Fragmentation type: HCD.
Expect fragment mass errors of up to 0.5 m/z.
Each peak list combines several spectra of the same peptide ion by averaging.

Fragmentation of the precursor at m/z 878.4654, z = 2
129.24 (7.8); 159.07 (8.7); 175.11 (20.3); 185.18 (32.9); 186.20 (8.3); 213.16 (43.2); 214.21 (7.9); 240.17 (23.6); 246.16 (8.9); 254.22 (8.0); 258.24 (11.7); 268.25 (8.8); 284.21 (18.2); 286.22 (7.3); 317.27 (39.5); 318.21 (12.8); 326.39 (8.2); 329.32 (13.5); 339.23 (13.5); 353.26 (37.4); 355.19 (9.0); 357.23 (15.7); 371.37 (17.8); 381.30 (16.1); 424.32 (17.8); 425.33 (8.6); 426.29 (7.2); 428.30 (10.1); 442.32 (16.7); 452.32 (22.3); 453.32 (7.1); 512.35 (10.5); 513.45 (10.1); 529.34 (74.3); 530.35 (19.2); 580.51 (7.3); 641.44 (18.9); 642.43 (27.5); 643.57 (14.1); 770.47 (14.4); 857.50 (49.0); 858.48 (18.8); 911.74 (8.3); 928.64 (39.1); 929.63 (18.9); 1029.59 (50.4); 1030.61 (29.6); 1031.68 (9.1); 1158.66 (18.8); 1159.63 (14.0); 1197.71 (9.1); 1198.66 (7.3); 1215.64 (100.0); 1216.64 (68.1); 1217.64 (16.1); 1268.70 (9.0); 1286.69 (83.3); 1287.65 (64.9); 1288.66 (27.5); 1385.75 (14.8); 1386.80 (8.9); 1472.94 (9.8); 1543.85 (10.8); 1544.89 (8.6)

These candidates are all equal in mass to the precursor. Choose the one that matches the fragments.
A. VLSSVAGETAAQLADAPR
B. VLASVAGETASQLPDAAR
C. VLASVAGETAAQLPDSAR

Choice B, VLASVAGETASQLPDAAR.

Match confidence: secure, 99%
Peak identities: 1215.64 y12; 1286.69 y13; 529.34 y5; 1216.64 y12 isotope; 1287.65 y13 isotope; 1029.59 y10; 857.50 y8; 213.16 b2; 317.27 y3; 928.64 y9; 353.26 b4-18; 185.18 a2; 1030.61 y10 isotope; 642.43 y6; 452.32 b5-18; 175.11 y1; 530.35 y5 isotope; 929.63 y9 isotope; 1158.66 y11; 858.48 y8 isotope; 284.21 b3; 371.37 b4; 442.32 a5; 1385.75 y14; 770.47 y7; 643.57 y6 isotope; 1159.63 y11 isotope; 1543.85 y16; 512.35 y5-17; 1197.71 y12-18; 1268.70 y13-18; 246.16 y2; 1386.80 y14 isotope; 1544.89 y16 isotope; 580.51 b7-18